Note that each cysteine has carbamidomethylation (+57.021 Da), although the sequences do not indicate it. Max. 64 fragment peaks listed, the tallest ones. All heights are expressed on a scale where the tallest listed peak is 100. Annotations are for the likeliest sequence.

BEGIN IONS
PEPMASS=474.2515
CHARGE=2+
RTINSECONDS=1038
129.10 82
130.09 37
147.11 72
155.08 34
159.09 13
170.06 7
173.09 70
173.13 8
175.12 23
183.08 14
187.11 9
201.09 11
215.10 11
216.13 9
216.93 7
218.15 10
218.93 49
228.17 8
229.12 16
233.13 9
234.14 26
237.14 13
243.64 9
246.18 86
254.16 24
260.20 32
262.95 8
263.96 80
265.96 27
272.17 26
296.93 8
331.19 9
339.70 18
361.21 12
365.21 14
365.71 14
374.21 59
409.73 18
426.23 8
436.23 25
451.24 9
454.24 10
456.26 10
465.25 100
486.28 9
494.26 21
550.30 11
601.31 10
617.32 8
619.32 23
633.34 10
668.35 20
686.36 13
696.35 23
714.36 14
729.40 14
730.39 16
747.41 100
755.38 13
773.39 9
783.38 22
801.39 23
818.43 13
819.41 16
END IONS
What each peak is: 465.25 is parent-H2O^2; 747.41 is y6; 129.10 is y1-H2O; 147.11 is y1; 173.09 is a2; 374.21 is y6^2; 130.09 is y1-NH3; 234.14 is y2; 436.23 is b4-H2O; 254.16 is internal-PR; 801.39 is b7; 696.35 is b6-H2O; 783.38 is b7-H2O; 494.26 is y4; 409.73 is y7^2; 730.39 is y6-NH3; 729.40 is y6-H2O; 183.08 is b2-H2O; 365.21 is y6-H2O^2; 714.36 is b6; 686.36 is a6; 201.09 is b2; 633.34 is y5-NH3; 601.31 is internal-PRPYS; 454.24 is b4; 773.39 is a7; 216.13 is y2-H2O
Top candidate: EAPRPYSK - very high, 98%
Monoisotopic mass: 946.4872 Da | Precursor mass error: +1.3 ppm | Matched intensity: 55% | Bonds covered: 5 of 7 | From protein: Disintegrin and metalloproteinase domain-containing protein 9 (ADAM9, Q13443) | Residues: 57-64 | Taxon: Homo sapiens | Precursor neutral mass: 946.488 Da | Residues the ladder does not order: P3-R4, P5-Y6

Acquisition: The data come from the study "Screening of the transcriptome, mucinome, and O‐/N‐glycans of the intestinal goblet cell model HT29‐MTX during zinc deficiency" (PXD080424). Organism: Homo sapiens. Enzyme used for proteolysis: trypsin. The peptide ions were fragmented by HCD; the mass spectrometer was Orbitrap Eclipse.